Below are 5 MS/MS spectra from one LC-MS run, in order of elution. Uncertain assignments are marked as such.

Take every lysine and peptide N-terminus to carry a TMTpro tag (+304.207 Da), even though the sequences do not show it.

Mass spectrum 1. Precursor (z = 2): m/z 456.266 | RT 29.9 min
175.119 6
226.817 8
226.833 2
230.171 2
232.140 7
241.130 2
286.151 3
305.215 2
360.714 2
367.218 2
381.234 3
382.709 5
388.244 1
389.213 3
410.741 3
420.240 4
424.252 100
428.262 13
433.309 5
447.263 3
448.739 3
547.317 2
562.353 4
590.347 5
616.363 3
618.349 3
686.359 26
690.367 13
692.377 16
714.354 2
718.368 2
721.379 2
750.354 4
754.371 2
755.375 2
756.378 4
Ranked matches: unidentified

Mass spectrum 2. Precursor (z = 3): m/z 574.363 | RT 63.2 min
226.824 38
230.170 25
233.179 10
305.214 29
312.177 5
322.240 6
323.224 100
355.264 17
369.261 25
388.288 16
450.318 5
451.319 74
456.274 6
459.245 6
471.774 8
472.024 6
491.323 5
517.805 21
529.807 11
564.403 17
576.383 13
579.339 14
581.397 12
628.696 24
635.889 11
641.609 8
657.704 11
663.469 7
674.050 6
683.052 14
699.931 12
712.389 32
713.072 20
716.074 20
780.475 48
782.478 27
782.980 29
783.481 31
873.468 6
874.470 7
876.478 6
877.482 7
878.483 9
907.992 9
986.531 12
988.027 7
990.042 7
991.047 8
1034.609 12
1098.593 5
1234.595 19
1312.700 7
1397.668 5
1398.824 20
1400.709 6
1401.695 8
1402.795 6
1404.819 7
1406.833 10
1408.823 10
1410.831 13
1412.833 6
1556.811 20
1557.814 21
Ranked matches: none found

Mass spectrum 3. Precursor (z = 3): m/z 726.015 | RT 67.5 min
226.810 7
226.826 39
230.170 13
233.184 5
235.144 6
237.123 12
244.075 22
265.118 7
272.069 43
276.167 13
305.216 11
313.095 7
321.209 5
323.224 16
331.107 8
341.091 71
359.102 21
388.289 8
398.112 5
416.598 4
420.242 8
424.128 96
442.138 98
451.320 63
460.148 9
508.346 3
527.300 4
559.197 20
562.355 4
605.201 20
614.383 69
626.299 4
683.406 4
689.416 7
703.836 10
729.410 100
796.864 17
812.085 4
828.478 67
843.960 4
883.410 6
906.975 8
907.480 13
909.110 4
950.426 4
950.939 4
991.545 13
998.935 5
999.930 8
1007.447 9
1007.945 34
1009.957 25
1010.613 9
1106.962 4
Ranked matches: not identified

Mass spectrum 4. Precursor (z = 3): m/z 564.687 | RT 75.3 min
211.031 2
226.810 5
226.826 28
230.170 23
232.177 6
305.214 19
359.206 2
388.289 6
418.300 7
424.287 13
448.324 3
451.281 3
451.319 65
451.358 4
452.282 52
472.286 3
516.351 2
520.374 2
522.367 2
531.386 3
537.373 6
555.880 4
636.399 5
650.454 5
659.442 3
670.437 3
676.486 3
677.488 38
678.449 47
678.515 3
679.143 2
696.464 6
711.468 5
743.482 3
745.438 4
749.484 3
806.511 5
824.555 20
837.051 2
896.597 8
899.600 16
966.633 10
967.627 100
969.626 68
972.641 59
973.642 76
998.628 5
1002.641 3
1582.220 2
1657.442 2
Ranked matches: {"LLQFHLGQK": 0.80}
Assignments: y1 (451.319) | y3 (636.399) | y4 (749.484) | b1 (418.300) | b2 (531.386) | b3 (659.442) | b4 (806.511) | b5++ (472.286) | whole tag (305.214)

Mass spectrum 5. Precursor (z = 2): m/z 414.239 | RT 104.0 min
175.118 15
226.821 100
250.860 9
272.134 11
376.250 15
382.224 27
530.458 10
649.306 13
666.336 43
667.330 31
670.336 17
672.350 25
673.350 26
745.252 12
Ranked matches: no reliable match

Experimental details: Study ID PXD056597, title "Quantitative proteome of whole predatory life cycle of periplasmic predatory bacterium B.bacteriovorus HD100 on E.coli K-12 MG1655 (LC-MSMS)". Origin (species): Bdellovibrio bacteriovorus HD100. Conditions of this sample: strain: HD100 and K-12 MG1655; material: cell pellet; genotype: wild type; medium: Ca/HEPES buffer. Protease for the digest: trypsin. The instrument in this experiment was Orbitrap Fusion Lumos.